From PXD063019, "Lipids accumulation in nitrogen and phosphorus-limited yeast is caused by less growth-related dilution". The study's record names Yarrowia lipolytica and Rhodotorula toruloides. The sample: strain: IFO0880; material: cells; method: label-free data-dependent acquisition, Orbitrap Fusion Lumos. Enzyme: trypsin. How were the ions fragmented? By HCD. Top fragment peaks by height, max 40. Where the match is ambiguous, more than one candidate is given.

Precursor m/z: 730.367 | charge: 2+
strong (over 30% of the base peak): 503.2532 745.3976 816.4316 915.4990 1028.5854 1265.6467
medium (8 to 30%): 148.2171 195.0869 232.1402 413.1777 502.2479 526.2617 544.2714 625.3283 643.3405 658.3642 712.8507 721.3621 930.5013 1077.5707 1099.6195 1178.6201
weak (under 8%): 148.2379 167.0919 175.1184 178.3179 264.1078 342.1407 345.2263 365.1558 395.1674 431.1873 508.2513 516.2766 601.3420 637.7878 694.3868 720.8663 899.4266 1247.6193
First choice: GHSTFGQAIDVATR
Reliability: 0.90
PTMs: none; Formula: C62H98N20O21; Calculated mass: 1458.7215 Da; Explained intensity: 24%; Bond coverage: 6 of 13; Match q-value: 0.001
Assignments: 175.1184 [y1] | 930.5013 [y9] | 1077.5707 [y10] | 1178.6201 [y11] | 1265.6467 [y12] | 195.0869 [b2] | 899.4266 [b9] | 544.2714 [y5-17] | 1247.6193 [y12-18] | 264.1078 [b3-18] | 365.1558 [b4-18] | 167.0919 [a2] | 721.3621 [precursor-18(2+)]